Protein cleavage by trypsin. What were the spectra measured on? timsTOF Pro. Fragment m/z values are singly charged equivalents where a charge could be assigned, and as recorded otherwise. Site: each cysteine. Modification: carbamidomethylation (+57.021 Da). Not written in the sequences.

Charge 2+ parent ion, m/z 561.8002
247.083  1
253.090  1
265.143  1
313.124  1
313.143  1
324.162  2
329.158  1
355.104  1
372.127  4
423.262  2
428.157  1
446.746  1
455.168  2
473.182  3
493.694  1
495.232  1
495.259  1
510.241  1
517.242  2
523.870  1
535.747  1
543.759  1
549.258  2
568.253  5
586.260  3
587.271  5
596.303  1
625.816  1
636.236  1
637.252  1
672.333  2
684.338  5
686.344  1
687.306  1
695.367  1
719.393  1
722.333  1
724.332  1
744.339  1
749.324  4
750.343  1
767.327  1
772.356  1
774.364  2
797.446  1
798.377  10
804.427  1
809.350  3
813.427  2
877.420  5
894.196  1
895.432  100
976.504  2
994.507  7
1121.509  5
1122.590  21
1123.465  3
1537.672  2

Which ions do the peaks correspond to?
423.262 y(3), 684.338 y(5), 798.377 y(6), 895.432 y(7), 994.507 y(8), 813.427 b(7), 976.504 b(8), 877.420 y(7)-H2O, 1122.590 p, 473.182 PNCT internal, 586.260 PNCTL internal, 749.324 PNCTLY internal

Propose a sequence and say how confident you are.
KVPNCTLYK
Probability: 0.99

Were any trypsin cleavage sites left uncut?
After K1; 1 in total.

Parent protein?
Serine protease inhibitor Kazal-type 11 (Spink11, Q09TK7), residues 34 to 42.